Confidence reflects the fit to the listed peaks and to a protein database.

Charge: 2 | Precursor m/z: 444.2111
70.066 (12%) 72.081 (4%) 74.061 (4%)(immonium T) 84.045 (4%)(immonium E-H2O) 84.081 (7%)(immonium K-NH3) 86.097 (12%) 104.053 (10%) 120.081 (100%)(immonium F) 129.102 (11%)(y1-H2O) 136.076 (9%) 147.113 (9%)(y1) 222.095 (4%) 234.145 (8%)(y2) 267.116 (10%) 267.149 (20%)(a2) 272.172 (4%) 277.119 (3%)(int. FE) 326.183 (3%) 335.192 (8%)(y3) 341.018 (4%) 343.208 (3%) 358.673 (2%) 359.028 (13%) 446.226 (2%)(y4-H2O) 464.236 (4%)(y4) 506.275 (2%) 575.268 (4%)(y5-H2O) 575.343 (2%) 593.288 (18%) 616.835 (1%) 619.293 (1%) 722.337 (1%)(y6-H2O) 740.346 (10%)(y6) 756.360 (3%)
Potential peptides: {"FFEETSK": 0.99}
Modifications: none | Explained intensity: 62% | Bond coverage: 5 of 6 | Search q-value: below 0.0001 | Source protein: Protein Shroom2 (Shroom2, A2ALU4) | Protein's organism: Mus musculus | Observed mass: 886.408 Da

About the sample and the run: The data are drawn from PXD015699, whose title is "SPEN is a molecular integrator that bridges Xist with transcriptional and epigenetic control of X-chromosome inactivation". The sample analysed here came from Mus musculus. Sample conditions: material: nuclear extract; extract: GFP-trap immunoprecipitate. Enzymatic digestion was performed using trypsin. Data were collected with HCD fragmentation on Q Exactive HF-X.